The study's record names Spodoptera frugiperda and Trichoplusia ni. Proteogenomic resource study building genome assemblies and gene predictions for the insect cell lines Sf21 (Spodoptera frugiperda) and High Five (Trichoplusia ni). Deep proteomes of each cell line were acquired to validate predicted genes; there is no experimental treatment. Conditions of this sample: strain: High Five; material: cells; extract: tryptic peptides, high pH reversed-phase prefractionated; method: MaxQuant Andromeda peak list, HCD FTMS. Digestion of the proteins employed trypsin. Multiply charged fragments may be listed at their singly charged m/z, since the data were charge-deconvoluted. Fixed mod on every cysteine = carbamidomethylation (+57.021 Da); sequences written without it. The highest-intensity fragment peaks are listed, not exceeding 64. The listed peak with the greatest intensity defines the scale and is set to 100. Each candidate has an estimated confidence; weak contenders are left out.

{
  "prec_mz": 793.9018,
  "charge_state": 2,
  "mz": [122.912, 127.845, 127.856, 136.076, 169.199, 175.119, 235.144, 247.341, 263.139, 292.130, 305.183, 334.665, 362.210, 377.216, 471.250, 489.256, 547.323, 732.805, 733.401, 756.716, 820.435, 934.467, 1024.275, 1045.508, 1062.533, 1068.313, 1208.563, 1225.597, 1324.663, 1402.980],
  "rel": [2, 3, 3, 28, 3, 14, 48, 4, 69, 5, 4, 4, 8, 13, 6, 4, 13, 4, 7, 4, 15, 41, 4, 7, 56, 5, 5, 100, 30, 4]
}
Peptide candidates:
1. VYVYQNSWGITTR | almost certain
PTMs: none
Calculated mass: 1585.7889 Da
Share of listed intensity explained: 90%
Bonds covered: 9 of 12
Observed mass: 1585.789 Da
Order taken from the database: V1-Y2, G9-I10
Peak assignments: 175.119 y1; 377.216 y3; 547.323 y5; 733.401 y6; 820.435 y7; 934.467 y8; 1062.533 y9; 1225.597 y10; 1324.663 y11; 263.139 b2; 362.210 b3; 1045.508 y9-NH3; 1208.563 y10-NH3; 235.144 a2; 292.130 int YQ; 136.076 Y immonium